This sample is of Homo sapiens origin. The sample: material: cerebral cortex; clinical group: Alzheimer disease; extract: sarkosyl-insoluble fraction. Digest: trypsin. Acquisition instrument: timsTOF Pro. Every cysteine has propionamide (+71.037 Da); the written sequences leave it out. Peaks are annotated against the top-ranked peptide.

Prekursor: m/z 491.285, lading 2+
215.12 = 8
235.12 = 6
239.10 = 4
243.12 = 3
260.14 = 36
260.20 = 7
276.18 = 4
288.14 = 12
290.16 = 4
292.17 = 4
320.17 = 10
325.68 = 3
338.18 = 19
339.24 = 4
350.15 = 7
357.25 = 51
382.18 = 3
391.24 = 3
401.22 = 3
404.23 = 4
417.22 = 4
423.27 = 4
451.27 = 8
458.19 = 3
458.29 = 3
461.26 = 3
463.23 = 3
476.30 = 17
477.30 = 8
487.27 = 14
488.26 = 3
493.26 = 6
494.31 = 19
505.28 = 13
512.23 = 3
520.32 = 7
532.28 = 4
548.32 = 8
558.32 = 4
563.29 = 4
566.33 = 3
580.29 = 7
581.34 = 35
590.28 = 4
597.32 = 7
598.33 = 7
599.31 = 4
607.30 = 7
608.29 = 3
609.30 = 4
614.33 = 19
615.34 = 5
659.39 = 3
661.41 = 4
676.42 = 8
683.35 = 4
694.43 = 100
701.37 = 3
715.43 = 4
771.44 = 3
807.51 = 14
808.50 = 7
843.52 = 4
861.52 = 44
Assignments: 260.20 -> y2+; 357.25 -> y3+; 494.31 -> y4+; 581.34 -> y5+; 694.43 -> y6+; 807.51 -> y7+; 288.14 -> b2+; 401.22 -> b3+; 488.26 -> b4+; 476.30 -> y4-H2O+; 676.42 -> y6-H2O+; 607.30 -> b5-H2O+; 260.14 -> a2+; 235.12 -> int. HP; 320.17 -> int. LSH-H2O; 338.18 -> int. LSH; 451.27 -> int. ILSH
First choice: CILSHPIK
Confidence: 99%
Theoretical neutral mass: 980.5477 Da
Intensity explained: 56%
Backbone bonds with an ion: 6 of 7
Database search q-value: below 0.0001
Cleavage: one end was not made by the enzyme
Residues whose order the peaks leave open: I7-K8